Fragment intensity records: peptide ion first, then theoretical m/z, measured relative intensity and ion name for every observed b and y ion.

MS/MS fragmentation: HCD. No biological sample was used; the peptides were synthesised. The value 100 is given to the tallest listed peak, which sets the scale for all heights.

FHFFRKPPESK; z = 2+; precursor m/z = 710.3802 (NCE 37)
147.113 9 y1
234.145 20 y2
285.135 100 b2
363.187 2 y3
432.203 27 b3
460.240 13 y4
480.764 6 b7(2+)
557.293 35 y5
568.317 2 y9(2+)
593.811 4 b9(2+)
636.846 15 y10(2+)
685.388 6 y6
735.373 8 b5
841.489 6 y7
863.468 22 b6
960.520 2 b7
988.557 16 y8
1135.626 47 y9
1186.616 5 b9
1272.685 2 y10

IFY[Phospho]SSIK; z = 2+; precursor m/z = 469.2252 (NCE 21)
147.113 5 y1
260.197 1 y2
261.160 26 b2
347.229 1 y3
412.683 11 y6(2+)
434.261 7 y4
504.189 5 b3
677.291 100 y5
824.359 91 y6

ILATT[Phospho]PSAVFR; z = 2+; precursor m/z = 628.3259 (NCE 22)
175.119 4 y1
227.175 43 b2
298.213 20 b3
322.187 8 y2
399.260 12 b4
421.256 3 y3
479.723 9 y8(2+)
492.293 3 y4
515.242 100 y9(2+)
571.784 34 y10(2+)
579.325 24 y5
580.274 3 b5
676.378 55 y6
857.392 12 y7
934.465 3 b9
958.439 34 y8
1029.476 64 y9
1142.561 3 y10

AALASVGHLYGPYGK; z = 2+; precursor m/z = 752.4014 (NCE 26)
143.081 3 b2
147.113 9 y1
204.134 34 y2
256.166 38 b3
327.203 17 b4
414.235 13 b5
464.250 10 y4
521.272 18 y5
545.788 7 y10(2+)
589.304 24 y11(2+)
624.822 37 y12(2+)
681.364 40 y13(2+)
684.335 19 y6
707.383 13 b8
716.883 9 y14(2+)
797.419 16 y7
820.468 13 b9
934.478 16 y8
983.531 15 b10
991.500 100 y9
1090.568 24 y10
1177.600 44 y11
1248.637 25 y12
1300.668 7 b13

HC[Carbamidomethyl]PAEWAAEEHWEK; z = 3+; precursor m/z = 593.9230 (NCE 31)
147.113 18 y1
233.597 2 b4(2+)
276.155 7 y2
298.097 90 b2
300.150 4 y4(2+)
364.672 2 y5(2+)
391.158 14 b6(2+)
395.150 2 b3
426.677 8 b7(2+)
429.193 4 y6(2+)
462.235 26 y3
464.712 18 y7(2+)
466.187 22 b4
500.230 12 y8(2+)
526.716 1 b9(2+)
591.238 1 b10(2+)
595.229 100 b5
599.294 28 y4
657.791 1 y10(2+)
659.767 4 b11(2+)
728.336 23 y5
741.836 19 y12(2+)
752.807 2 b12(2+)
781.309 38 b6
817.328 3 b13(2+)
821.851 4 y13(2+)
852.346 17 b7
857.379 30 y6
923.383 5 b8
928.416 61 y7
999.453 38 y8
1052.425 3 b9
1181.468 5 b10
1185.532 11 y9
1314.575 4 y10
1385.612 2 y11

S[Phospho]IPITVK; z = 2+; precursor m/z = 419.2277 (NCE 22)
147.113 1 y1
279.186 73 y5(2+)
281.090 4 b2
347.229 3 y3
460.313 2 y4
557.366 100 y5

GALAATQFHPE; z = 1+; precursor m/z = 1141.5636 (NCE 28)
242.150 1 b3
245.113 10 y2
313.187 3 b4
382.172 30 y3
384.224 5 b5
485.272 6 b6
529.241 12 y4
613.330 7 b7
657.299 4 y5
758.347 8 y6
760.399 17 b8
829.384 4 y7
897.458 100 b9
900.421 4 y8
994.510 4 b10
1013.505 3 y9

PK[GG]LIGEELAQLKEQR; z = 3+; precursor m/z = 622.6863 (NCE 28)
175.119 14 y1
303.178 42 y2
312.197 9 b5(2+)
337.203 8 y5(2+)
340.198 20 b2
376.719 4 b6(2+)
401.233 13 y6(2+)
432.220 30 y3
436.751 28 y7(2+)
441.240 23 b7(2+)
453.282 16 b3
493.293 28 y8(2+)
497.782 25 b8(2+)
533.301 21 b9(2+)
557.814 9 y9(2+)
560.315 54 y4
566.366 18 b4
597.330 11 b10(2+)
622.336 100 y10(2+)
650.846 35 y11(2+)
673.399 58 y5
707.388 29 y12(2+)
752.430 24 b6
763.930 62 y13(2+)
782.441 29 b13(2+)
801.458 51 y6
846.470 7 b14(2+)
872.495 42 y7
881.473 86 b7
884.999 21 y14(2+)
985.579 9 y8
994.557 21 b8
1065.594 23 b9
1193.652 10 b10
1300.686 4 y11
1306.737 4 b11

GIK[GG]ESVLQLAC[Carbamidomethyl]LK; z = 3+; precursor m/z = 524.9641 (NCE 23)
147.113 6 y1
171.113 13 b2
260.197 5 y2
302.678 9 y5(2+)
364.701 4 b6(2+)
366.707 17 y6(2+)
413.251 10 b3
420.228 16 y3
421.243 21 b7(2+)
423.249 32 y7(2+)
485.272 24 b8(2+)
491.265 80 y4
516.299 3 y9(2+)
541.814 8 b9(2+)
604.349 100 y5
629.325 7 b5
701.890 34 y11(2+)
728.394 88 b6
732.407 80 y6
841.478 22 b7
845.491 19 y7
969.536 18 b8

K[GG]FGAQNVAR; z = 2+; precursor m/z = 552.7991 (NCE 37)
175.119 13 y1
246.156 8 y2
345.224 4 y3
390.214 5 b2
447.235 3 b3
459.267 8 y4
587.326 10 y5
658.363 10 y6
715.385 100 y7
862.453 44 y8

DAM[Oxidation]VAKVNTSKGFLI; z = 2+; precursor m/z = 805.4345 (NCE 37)
132.102 3 y1
187.071 25 b2
245.186 15 y2
334.107 100 b3
433.175 26 b4
504.212 16 b5
553.832 3 y10(2+)
577.371 11 y5
581.300 1 b11(2+)
589.351 2 y11(2+)
609.811 11 b12(2+)
632.307 2 b6
638.885 1 y12(2+)
664.403 6 y6
683.345 3 b13(2+)
712.403 2 y13(2+)
731.376 14 b7
765.451 4 y7
845.419 5 b8
879.493 7 y8
946.466 2 b9
978.562 7 y9
1033.498 3 b10
1106.657 6 y10
1177.694 8 y11
1276.762 2 y12